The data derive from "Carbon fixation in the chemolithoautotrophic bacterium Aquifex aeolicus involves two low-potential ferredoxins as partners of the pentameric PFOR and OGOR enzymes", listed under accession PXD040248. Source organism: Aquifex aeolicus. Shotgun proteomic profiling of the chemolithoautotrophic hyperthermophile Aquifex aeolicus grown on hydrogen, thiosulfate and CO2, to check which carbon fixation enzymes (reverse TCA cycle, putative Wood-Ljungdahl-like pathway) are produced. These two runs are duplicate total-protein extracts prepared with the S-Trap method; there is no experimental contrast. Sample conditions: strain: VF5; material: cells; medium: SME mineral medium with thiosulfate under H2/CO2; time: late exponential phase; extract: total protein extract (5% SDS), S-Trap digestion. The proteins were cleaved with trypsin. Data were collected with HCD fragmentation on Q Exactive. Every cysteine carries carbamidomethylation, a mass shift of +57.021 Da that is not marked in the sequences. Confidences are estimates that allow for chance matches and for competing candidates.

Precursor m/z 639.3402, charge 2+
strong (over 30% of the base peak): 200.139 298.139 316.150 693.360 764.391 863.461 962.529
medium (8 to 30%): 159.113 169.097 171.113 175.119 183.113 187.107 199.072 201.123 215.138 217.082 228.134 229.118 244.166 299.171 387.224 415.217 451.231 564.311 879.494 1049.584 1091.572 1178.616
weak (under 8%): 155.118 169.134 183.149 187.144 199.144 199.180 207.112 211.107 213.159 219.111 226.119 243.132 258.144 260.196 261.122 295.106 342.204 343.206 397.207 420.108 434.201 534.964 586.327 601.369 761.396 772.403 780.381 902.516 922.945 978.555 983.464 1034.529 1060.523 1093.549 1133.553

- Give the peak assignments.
  159.113 → a2
169.097 → b2-H2O
171.113 → internal VA
175.119 → y1
187.107 → b2
199.072 → internal SE-H2O
199.144 → internal VV
201.123 → internal EV-CO
211.107 → internal EV-H2O
215.138 → internal EI-CO
217.082 → internal SE
229.118 → internal EV
243.132 → internal EI
298.139 → b3-H2O
316.150 → b3
387.224 → a4
397.207 → b4-H2O
415.217 → b4
434.201 → y3-NH3
451.231 → y3
564.311 → y4
693.360 → y5
764.391 → y6
863.461 → y7
962.529 → y8
1091.572 → y9
1178.616 → y10

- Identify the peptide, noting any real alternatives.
  VSEVVAEIFER [99%]

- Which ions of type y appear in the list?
  y1, y3, y4, y5, y6, y7, y8, y9 and y10.

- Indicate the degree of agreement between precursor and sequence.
  The m/z calculates to 639.3404, so the error is -0.4 ppm.